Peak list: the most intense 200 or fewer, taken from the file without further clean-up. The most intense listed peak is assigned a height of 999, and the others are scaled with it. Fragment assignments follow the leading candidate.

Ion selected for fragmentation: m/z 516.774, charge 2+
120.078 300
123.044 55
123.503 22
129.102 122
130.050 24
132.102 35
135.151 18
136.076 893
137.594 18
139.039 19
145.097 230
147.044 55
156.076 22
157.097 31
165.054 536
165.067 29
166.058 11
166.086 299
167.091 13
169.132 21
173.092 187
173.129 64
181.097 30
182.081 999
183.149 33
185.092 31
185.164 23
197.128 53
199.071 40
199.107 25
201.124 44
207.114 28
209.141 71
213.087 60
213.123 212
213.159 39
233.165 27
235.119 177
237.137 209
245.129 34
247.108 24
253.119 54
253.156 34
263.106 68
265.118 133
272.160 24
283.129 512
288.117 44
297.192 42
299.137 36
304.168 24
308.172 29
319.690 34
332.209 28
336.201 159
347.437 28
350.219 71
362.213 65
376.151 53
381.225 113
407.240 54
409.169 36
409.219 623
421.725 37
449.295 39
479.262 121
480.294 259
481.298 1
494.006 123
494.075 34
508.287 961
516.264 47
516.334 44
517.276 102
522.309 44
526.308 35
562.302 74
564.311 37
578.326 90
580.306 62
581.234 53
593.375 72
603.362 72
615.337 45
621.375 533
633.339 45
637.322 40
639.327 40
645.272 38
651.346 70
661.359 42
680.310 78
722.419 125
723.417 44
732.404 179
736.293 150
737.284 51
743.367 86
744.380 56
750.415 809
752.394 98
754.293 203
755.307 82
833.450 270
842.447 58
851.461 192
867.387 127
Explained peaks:
y_1	182.081
y_2	283.129
b_2	173.092
b_3	272.160
b_4	409.219
b_5	508.287
b_6	621.375
b_7	750.415
b_8	851.461
y_2-H2O	265.118
y_6-H2O	743.367
y_7-H2O	842.447
y_7-H2O(2+)	421.725
b_6-H2O	603.362
b_7-H2O	732.404
b_8-H2O	833.450
a_2	145.097
a_4	381.225
a_5	480.294
a_6	593.375
a_7	722.419
int. VL-CO	185.164
int. VH-CO	209.141
int. VL	213.159
int. VH	237.137
int. AVH	308.172
int. VHV	336.201
int. HVL	350.219
int. AVHV	407.240
int. HVLE	479.262
immonium Y	136.076
a_5 isotope	481.298
a_7 isotope	723.417
Peptide call: TAVHVLETY
Est. probability: 0.99
Runners-up: nothing close
Formula: C47H73N11O15
Theoretical neutral mass: 1031.5288 Da
Matched intensity: 62%
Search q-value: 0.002
From protein: F-box/LRR-repeat protein 4 (FBXL4, Q9UKA2)
Location: 138-146
Species: Homo sapiens
Observed mass: 1031.533 Da
Order not shown by the fragments: T1-A2

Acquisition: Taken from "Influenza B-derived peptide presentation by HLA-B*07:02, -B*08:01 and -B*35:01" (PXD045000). Species of origin: Homo sapiens. Recorded for this sample: strain: C1R.B*35:01; material: B-lymphoblastoid cells; genotype: transfected with HLA-B*35:01; treatment: uninfected; extract: HLA class I peptides immunopurified with W6/32 antibody; fraction: pool 7. There was no protease digestion in this experiment. Instrument | Q Exactive.